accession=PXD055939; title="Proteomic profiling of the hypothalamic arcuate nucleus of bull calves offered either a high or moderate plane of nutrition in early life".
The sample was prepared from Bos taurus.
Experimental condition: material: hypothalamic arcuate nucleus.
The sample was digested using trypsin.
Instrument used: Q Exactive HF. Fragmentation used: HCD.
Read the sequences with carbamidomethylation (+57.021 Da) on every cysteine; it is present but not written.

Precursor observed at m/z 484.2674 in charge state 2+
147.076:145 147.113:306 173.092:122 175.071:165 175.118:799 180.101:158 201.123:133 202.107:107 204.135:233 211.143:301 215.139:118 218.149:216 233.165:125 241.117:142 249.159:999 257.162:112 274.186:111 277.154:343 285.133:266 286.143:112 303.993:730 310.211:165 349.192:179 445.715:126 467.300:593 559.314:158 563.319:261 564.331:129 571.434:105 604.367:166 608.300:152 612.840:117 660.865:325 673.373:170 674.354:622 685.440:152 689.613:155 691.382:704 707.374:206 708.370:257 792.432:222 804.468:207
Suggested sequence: YLQTLMAK
Confidence in the match: confident, 99%
Modifications: none; Calculated monoisotopic mass: 966.5208 Da; Error: -0.6 ppm; Explained intensity: 38%; Backbone bonds with an ion: 6 of 7; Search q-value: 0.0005; Taxon: Bos taurus; Order not shown by the fragments: T4-L5
Peak annotations: {"147.113": "y(1)", "201.123": "y(2)-NH3", "218.149": "y(2)", "249.159": "a(2)", "277.154": "b(2)", "349.192": "y(3)", "563.319": "y(5)", "673.373": "y(6)-H2O", "674.354": "y(6)-NH3", "691.382": "y(6)", "804.468": "y(7)"}